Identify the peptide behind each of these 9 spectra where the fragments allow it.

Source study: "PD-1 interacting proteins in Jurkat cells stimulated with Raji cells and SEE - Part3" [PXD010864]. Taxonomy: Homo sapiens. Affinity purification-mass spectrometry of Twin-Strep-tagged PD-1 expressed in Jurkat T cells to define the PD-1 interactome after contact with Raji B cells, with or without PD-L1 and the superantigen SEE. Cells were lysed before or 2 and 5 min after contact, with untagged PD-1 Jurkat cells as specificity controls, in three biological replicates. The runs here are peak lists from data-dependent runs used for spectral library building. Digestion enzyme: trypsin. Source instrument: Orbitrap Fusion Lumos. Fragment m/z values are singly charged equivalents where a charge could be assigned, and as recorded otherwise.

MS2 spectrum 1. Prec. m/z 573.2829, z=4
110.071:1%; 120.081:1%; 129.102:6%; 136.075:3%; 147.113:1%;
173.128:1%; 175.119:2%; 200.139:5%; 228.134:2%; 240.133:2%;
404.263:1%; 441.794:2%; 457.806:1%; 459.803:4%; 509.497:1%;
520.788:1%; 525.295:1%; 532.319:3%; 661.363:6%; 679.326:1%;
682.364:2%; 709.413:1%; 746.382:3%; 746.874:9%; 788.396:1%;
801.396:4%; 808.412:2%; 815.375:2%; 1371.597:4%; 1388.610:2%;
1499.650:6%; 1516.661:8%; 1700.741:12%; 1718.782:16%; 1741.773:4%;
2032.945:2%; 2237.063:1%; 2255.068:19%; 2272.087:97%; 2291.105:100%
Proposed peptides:
- QKHSQAVEELAEQLEQTKR and a calcium ion in place of two protons (+37.947 Da), position not fixed by the fragments: low, 40%
Annotation: 110.071: imm H, 120.081: b(2)-H2O^2, 175.119: y(1), 240.133: b(2)-NH3, 404.263: y(3), 532.319: y(4), 661.363: y(5), 815.375: b(14)^2, 1371.597: b(12)-NH3, 1388.610: b(12), 1499.650: b(13)-NH3, 1516.661: b(13), 1741.773: b(15)-NH3

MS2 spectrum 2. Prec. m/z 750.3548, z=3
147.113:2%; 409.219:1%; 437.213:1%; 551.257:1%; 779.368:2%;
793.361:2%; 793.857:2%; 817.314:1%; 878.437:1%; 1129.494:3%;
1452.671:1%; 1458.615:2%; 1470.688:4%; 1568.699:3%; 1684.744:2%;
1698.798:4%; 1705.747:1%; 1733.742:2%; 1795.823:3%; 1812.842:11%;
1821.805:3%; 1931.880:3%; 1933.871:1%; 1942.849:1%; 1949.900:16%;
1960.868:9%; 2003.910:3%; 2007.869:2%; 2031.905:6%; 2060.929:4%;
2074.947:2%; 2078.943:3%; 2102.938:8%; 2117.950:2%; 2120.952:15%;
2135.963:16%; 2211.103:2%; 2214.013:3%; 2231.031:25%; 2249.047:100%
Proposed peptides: unassigned

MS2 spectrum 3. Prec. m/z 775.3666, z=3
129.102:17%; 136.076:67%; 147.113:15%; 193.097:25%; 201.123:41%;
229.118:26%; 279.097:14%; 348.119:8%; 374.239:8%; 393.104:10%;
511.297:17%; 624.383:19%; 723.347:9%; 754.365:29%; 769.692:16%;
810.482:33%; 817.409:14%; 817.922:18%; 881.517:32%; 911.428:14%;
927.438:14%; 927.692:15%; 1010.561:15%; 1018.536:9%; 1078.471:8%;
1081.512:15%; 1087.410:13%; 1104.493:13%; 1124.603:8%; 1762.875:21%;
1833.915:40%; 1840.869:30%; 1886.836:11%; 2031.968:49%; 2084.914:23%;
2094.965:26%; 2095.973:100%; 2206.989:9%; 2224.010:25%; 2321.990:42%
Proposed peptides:
- VEDM[+15.9949]AELTC[+57.0215]LNEASVLHNLK plus a sodium ion in place of a proton (+21.982 Da), site not determined: high, 90%
Annotation: 129.102: y(1)-H2O, 147.113: y(1), 201.123: a(2), 229.118: b(2), 374.239: y(3), 511.297: y(4), 624.383: y(5), 769.692: p-NH3^3, 810.482: y(7), 881.517: y(8), 1010.561: y(9), 1087.410: b(9), 1104.493: y(19)-NH3^2, 1124.603: y(10), 1762.875: y(15), 1833.915: y(16), 2031.968: y(18)-CH4SO, 2095.973: y(18), 2206.989: y(19)-H2O

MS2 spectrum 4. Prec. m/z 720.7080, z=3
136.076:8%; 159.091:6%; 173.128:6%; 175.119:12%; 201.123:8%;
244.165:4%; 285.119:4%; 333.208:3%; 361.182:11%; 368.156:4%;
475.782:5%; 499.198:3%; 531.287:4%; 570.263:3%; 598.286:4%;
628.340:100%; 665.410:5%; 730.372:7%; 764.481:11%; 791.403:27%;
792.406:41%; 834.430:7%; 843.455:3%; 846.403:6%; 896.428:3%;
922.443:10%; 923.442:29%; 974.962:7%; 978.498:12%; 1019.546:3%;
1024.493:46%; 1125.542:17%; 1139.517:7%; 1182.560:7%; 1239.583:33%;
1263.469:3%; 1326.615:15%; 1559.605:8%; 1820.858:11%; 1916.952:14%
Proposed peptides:
- RIPVQAVWAGWGH[+57.0215]ASENPK: very low, 30%
- RIPVQAVWAGWGHASE[+57.0215]NPK: very low, 5%
Annotation for the first candidate: 159.091: imm W, 175.119: b(3)-H2O^2, 244.165: y(2), 333.208: b(6)^2, 475.782: b(8)^2, 570.263: y(10)^2, 665.410: b(6), 764.481: b(7), 896.428: y(8), 1139.517: y(10), 1916.952: b(17)

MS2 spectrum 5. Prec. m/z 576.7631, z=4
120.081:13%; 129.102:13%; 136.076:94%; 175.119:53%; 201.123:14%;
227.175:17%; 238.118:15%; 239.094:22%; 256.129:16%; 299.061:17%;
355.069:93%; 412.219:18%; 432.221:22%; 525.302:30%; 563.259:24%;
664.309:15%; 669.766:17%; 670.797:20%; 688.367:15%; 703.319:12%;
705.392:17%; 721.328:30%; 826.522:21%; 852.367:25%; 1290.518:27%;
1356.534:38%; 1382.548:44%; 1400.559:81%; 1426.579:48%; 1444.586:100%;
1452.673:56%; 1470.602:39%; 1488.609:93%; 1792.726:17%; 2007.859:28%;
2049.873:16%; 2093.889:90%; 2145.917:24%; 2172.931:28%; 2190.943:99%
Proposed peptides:
- IPSAVGYQPTLATDMGTMQER with a calcium ion in place of two protons (+37.947 Da); the site is not settled: high, 90%
Annotation: 136.076: imm Y, 175.119: y(1), 238.118: int PSA-H2O, 256.129: int PSA, 412.219: int PSAVG, 432.221: y(3), 525.302: b(6), 563.259: y(4), 664.309: y(5), 688.367: b(7), 703.319: y(6)-H2O, 721.328: y(6), 852.367: y(7), 1290.518: y(11), 1452.673: b(14), 1470.602: y(13)-H2O, 1488.609: y(13), 2093.889: y(19), 2172.931: y(20)-H2O, 2190.943: y(20)

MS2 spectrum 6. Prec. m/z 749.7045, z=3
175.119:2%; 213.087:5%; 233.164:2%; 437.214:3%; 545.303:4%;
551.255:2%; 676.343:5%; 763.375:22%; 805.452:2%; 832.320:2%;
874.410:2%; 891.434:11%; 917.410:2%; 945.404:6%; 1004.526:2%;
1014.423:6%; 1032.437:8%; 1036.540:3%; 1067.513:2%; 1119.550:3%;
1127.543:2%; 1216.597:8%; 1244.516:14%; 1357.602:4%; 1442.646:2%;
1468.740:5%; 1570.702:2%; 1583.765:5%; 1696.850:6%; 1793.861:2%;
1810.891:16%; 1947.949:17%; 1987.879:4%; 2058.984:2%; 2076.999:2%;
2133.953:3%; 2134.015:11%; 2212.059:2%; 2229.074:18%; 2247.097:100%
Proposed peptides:
- LGEHNIEVLEGNEQFINAAK plus a sodium ion in place of a proton (+21.982 Da), site not determined: low, 40%
Annotation: 437.214: b(4), 551.255: b(5), 1067.513: y(19)^2, 1583.765: y(14), 1696.850: y(15), 1793.861: y(16)-NH3, 1810.891: y(16), 1947.949: y(17), 2058.984: y(18)-H2O, 2076.999: y(18), 2134.015: y(19), 2247.097: p

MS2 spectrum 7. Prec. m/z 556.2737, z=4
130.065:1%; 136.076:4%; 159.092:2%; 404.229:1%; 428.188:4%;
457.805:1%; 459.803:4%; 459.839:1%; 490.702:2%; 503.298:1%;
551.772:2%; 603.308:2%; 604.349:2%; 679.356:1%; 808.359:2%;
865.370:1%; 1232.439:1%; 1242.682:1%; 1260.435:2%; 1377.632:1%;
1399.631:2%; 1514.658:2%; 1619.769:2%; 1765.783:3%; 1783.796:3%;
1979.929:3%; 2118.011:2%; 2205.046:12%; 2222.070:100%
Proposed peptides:
- NKLNDLEDALQQAKEDLAR with a calcium ion in place of two protons (+37.947 Da); the site is not settled: low, 40%
Annotation: 490.702: b(8)^2, 551.772: p-H2O^4, 603.308: y(5), 679.356: y(12)^2, 865.370: b(7), 1242.682: y(11), 1619.769: b(14), 1979.929: y(17), 2222.070: p

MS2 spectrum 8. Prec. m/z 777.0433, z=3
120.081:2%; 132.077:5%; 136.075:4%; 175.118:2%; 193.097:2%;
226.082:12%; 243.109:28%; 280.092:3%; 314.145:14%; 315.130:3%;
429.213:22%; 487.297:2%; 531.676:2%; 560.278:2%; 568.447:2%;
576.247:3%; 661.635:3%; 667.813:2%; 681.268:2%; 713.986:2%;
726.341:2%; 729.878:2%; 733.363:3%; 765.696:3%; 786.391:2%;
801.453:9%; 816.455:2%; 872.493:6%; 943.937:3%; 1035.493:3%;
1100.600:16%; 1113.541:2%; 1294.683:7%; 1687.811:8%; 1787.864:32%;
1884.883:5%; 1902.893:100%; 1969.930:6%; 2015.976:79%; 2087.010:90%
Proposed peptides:
- NQALN[+0.9840]TDNYGHDLASVQALQR: high, 85%
- NQALNTDN[+0.9840]YGHDLASVQALQR: very low, 5%
Annotation for the first candidate: 136.075: imm Y, 175.118: y(1), 226.082: b(2)-NH3, 243.109: b(2), 314.145: b(3), 487.297: y(4), 786.391: y(14)^2, 801.453: y(7), 872.493: y(8), 1035.493: y(19)-NH3^2, 1100.600: y(10), 1294.683: y(12), 1787.864: y(16), 1884.883: y(17)-H2O, 1902.893: y(17), 2015.976: y(18), 2087.010: y(19)

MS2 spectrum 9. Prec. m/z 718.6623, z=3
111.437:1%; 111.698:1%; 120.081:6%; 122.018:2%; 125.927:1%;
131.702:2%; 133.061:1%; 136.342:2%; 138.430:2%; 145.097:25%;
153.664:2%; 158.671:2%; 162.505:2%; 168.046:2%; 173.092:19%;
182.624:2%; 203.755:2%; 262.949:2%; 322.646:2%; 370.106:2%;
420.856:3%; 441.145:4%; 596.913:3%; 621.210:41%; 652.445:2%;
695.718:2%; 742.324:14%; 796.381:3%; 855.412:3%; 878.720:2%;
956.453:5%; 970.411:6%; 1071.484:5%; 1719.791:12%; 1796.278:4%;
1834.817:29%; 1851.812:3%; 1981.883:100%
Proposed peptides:
- TAFDEAIAELDTLSEESYK with a sodium ion in place of a proton (+21.982 Da); the site is not settled: low, 40%
Annotation: 120.081: imm F, 145.097: a(2), 173.092: b(2), 742.324: y(6), 855.412: y(7), 956.453: y(8), 970.411: b(9), 1071.484: y(9), 1719.791: y(15), 1834.817: y(16), 1981.883: y(17)